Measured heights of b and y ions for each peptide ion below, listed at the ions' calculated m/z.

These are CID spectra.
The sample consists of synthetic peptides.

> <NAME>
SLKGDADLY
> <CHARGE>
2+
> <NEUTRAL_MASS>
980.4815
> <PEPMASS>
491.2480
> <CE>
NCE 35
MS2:
182.081/0.41 "y1"
201.123/0.04 "b2"
251.137/0.01 "b5++"
286.656/0.01 "b6++"
295.165/0.07 "y2"
329.218/0.02 "b3"
344.169/0.01 "b7++"
400.711/0.15 "b8++"
410.192/0.01 "y3"
447.732/0.01 "y8++"
481.229/0.01 "y4"
501.267/0.02 "b5"
572.304/0.03 "b6"
596.256/0.01 "y5"
653.278/0.02 "y6"
687.331/0.18 "b7"
781.373/0.10 "y7"
800.415/1.00 "b8"
894.457/0.01 "y8"

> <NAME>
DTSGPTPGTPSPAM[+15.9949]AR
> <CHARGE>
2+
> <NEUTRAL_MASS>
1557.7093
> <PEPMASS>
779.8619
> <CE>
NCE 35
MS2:
246.156/0.01 "y2"
304.114/0.01 "b3"
361.135/0.01 "b4"
393.191/0.01 "y3"
423.711/0.01 "y8++"
452.221/0.01 "y9++"
458.188/0.01 "b5"
464.229/0.01 "y4"
500.748/0.08 "y10++"
551.271/0.01 "y11++"
559.236/0.26 "b6"
561.281/0.13 "y5"
599.798/0.16 "y12++"
628.309/0.22 "y13++"
648.313/0.02 "y6"
656.289/0.01 "b7"
671.825/0.29 "y14++"
713.310/0.05 "b8"
722.348/0.03 "y15++"
745.366/0.76 "y7"
814.358/0.31 "b9"
846.414/0.07 "y8"
903.435/0.05 "y9"
911.411/0.01 "b10"
998.443/0.06 "b11"
1000.488/1.00 "y10"
1095.495/0.01 "b12"
1101.536/0.02 "y11"
1166.532/0.01 "b13"
1198.589/0.04 "y12"
1255.610/0.01 "y13"
1313.568/0.02 "b14"
1342.642/0.01 "y14"
1384.605/0.02 "b15"

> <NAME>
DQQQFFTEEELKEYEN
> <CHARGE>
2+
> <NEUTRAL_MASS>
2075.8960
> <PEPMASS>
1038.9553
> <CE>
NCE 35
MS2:
372.151/0.03 "b3"
425.167/0.07 "y3"
500.210/0.07 "b4"
527.240/0.01 "y8++"
554.209/0.06 "y4"
647.278/0.16 "b5"
682.304/0.41 "y5"
715.820/0.01 "y11++"
762.354/0.02 "b12++"
789.354/0.01 "y12++"
794.347/0.15 "b6"
795.388/0.24 "y6"
826.876/0.21 "b13++"
853.383/0.02 "y13++"
895.394/0.11 "b7"
908.407/0.45 "b14++"
917.413/0.21 "y14++"
924.431/0.16 "y7"
972.929/1.00 "b15++"
981.442/0.02 "y15++"
1024.437/0.08 "b8"
1053.474/0.12 "y8"
1153.480/0.12 "b9"
1182.516/0.14 "y9"
1282.522/0.14 "b10"
1283.564/0.36 "y10"
1395.606/0.37 "b11"
1430.632/0.21 "y11"
1523.701/0.12 "b12"
1577.701/0.09 "y12"
1652.744/0.19 "b13"
1705.759/0.03 "y13"
1815.807/0.20 "b14"
1833.818/0.02 "y14"